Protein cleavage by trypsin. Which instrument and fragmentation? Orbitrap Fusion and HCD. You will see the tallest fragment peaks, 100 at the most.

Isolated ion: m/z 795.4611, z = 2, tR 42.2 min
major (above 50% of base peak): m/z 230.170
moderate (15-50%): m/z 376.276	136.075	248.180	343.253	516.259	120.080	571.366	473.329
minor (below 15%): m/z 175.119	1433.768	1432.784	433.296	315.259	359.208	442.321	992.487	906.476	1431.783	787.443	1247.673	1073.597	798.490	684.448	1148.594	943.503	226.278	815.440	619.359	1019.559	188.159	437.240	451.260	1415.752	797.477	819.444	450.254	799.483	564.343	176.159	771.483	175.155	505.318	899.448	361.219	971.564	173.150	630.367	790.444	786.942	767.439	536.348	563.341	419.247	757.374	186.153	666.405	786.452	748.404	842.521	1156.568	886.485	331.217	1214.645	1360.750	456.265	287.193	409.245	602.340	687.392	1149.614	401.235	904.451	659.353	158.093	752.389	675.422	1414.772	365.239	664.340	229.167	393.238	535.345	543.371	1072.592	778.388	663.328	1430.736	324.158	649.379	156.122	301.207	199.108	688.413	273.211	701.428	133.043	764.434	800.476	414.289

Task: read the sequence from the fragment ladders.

For precursor m/z 795.4611 and charge 2+: neutral mass 1588.908 Da.

y ions read from the C-terminal end; the starting point is water plus a proton (19.018):
y1 376.276: +357.258 = K(+229.16)
y2 505.318: +129.042 = E
y3 619.359: +114.041 = N
y4 748.404: +129.045 = E
y5 819.444: +71.040 = A
y6 906.476: +87.032 = S
y7 1019.559: +113.083 = L/I
y8 1148.594: +129.035 = E
y9 1247.673: +99.079 = V
Subtracting the last y ion from MH+: 342.24 = L/I with the terminal +229.16

b series, read from the N-terminus, beginning at a proton (1.007):
b1 343.253: +342.246 = L/I with the terminal +229.16
b2 442.321: +99.068 = V
b3 571.366: +129.045 = E
b4 684.448: +113.082 = L/I
b5 771.483: +87.035 = S
b6 842.521: +71.038 = A
b7 971.564: +129.043 = E
b9 1214.645: +243.081 = a mass that would fit D + Q, or E + N, or G + W
Spacing between the final b ion and MH+ minus water: 357.26 = K(+229.16)

The spectrum is assigned to [+229.1629]-LVELSAENEK[+229.1629], calculated mass 1588.908 Da. The mass differences alone cannot distinguish L from I.

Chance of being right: 0.99
Fragment matches: 230.170 is tag ion | 315.259 is a1 | 343.253 is b1 | 376.276 is y1 | 442.321 is b2 | 505.318 is y2 | 543.371 is a3 | 571.366 is b3 | 602.340 is y3-NH3 | 619.359 is y3 | 684.448 is b4 | 748.404 is y4 | 771.483 is b5 | 786.452 is prec-H2O++ | 786.942 is prec-NH3++ | 787.443 is prec-NH3++ iso1 | 819.444 is y5 | 842.521 is b6 | 906.476 is y6 | 971.564 is b7 | 1019.559 is y7 | 1148.594 is y8 | 1214.645 is b9 | 1247.673 is y9